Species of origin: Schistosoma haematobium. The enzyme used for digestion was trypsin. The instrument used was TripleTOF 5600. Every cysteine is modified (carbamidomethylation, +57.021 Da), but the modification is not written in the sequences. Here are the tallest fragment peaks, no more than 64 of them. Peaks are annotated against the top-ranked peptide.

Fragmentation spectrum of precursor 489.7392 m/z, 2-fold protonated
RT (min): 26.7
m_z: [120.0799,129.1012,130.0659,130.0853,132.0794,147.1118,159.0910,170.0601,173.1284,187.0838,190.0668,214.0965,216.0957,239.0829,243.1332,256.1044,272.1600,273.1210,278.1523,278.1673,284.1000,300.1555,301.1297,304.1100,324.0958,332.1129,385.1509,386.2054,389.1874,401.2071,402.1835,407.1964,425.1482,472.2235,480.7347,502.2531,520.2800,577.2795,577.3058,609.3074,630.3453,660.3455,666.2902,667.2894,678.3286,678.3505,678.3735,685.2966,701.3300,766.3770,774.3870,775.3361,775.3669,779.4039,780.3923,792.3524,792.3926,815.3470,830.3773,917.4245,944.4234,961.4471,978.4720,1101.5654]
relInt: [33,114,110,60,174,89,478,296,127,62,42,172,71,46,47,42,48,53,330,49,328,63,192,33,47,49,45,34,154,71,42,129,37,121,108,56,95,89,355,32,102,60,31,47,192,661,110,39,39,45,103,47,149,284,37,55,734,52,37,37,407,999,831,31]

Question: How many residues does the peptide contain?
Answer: Number of residues: 8.

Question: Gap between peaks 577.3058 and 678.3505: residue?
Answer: Measured gap 101.0447 versus residue mass 101.0477: a match to threonine (T).

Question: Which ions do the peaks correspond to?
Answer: 129.1012 y_1-H2O, 130.0853 y_1-NH3, 147.1118 y_1, 159.0910 W immonium, 243.1332 internal-LE, 272.1600 internal-TGL, 273.1210 internal-NTG, 278.1523 y_2, 284.1000 b_2-NH3, 300.1555 internal-GLE, 301.1297 b_2, 385.1509 b_3-NH3, 386.2054 internal-NTGL, 389.1874 y_3-H2O, 402.1835 b_3, 407.1964 y_3, 480.7347 parent-H2O 2+, 520.2800 y_4, 577.3058 y_5, 660.3455 y_6-H2O, 678.3505 y_6, 701.3300 b_6, 774.3870 y_7-H2O, 775.3669 y_7-NH3, 792.3926 y_7, 815.3470 b_7-NH3, 978.4720 parent

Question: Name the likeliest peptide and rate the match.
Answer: WNTGLEMK
Estimated confidence: confident, 99%

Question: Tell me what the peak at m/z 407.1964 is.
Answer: m/z 407.1964 is identified as y_3, representing the last 3 residues (EMK), charge 1+.